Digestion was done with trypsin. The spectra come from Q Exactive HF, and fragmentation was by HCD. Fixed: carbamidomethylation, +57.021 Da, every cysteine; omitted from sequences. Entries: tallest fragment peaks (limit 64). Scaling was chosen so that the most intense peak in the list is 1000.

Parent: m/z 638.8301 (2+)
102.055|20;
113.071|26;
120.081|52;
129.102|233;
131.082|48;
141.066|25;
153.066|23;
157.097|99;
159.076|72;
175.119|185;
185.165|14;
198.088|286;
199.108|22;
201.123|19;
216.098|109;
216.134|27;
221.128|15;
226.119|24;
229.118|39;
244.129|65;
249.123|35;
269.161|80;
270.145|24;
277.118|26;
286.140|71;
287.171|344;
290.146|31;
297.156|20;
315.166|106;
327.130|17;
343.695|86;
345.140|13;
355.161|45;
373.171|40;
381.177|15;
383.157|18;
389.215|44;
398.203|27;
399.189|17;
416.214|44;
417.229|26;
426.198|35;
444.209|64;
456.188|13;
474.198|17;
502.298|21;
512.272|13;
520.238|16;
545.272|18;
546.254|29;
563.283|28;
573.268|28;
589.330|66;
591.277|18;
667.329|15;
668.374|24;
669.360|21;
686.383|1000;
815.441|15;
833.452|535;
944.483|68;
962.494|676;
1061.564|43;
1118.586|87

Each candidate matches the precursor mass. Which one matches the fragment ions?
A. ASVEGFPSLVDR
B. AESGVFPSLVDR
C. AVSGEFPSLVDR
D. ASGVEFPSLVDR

Candidate D: ASGVEFPSLVDR. Ion matches (b and y): 13 for A, 12 for B, 13 for C and 17 for D.

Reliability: firm, 99%
Peaks accounted for: 175.12 y1 | 290.15 y2 | 389.22 y3 | 502.30 y4 | 589.33 y5 | 686.38 y6 | 343.70 y6(2+) | 833.45 y7 | 417.23 y7(2+) | 962.49 y8 | 1061.56 y9 | 1118.59 y10 | 159.08 b2 | 216.10 b3 | 315.17 b4 | 444.21 b5 | 591.28 b6 | 668.37 y6-18 | 669.36 y6-17 | 815.44 y7-18 | 944.48 y8-18 | 141.07 b2-18 | 198.09 b3-18 | 297.16 b4-18 | 426.20 b5-18 | 573.27 b6-18 | 131.08 a2 | 287.17 a4 | 416.21 a5 | 563.28 a6 | 129.10 internal GV-28 | 157.10 internal GV | 201.12 internal SL | 226.12 internal SGV-18 | 229.12 internal VE | 244.13 internal SGV | 249.12 internal EF-28 | 277.12 internal EF | 286.14 internal GVE | 373.17 internal SGVE | 512.27 internal PSLVD | 102.06 immonium E | 120.08 immonium F